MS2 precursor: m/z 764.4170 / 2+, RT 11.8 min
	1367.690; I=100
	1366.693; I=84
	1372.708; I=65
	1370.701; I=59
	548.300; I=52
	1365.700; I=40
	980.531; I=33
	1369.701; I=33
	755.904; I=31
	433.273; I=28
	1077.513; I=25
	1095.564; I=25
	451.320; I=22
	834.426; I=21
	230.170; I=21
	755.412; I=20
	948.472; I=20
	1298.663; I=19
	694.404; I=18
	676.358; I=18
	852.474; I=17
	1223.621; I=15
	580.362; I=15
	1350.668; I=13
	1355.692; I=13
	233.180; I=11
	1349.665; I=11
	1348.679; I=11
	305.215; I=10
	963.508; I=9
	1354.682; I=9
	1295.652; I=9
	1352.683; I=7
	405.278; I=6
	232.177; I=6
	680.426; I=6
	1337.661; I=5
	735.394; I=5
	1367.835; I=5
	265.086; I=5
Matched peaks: 451.320 [y1+]; 580.362 [y2+]; 694.404 [y3+]; 852.474 [y5+]; 980.531 [y6+]; 1095.564 [y7+]; 433.273 [b1+]; 548.300 [b2+]; 676.358 [b3+]; 834.426 [b5+]; 948.472 [b6+]; 1077.513 [b7+]; 963.508 [y6-NH3+]; 405.278 [a1+]; 755.412 [p-H2O++]; 755.904 [p-NH3++]; 305.215 [tag ion]
Putative peptide: (+304.21)-QDQSANEK(+304.21) (0.99)
Chemical formula: C51[13C]14H108N14[15N]4O23 | Precursor error: +0.6 ppm | Share of listed intensity explained: 40% | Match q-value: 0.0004 | Protein match: Gamma-aminobutyric acid receptor subunit beta-1 (Gabrb1, P50571) | Residues: 344-351 | Protein's organism: Mus musculus | Measured neutral mass: 1526.819 Da | Order not fixed by the main ion series: S4-A5

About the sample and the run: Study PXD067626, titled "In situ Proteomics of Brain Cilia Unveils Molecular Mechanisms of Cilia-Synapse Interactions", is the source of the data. Species sampled: Mus musculus. Sample conditions: extract: streptavidin-enriched biotinylated proteins; fraction: fraction 2. The sample was digested using trypsin. Method used for fragmentation: HCD.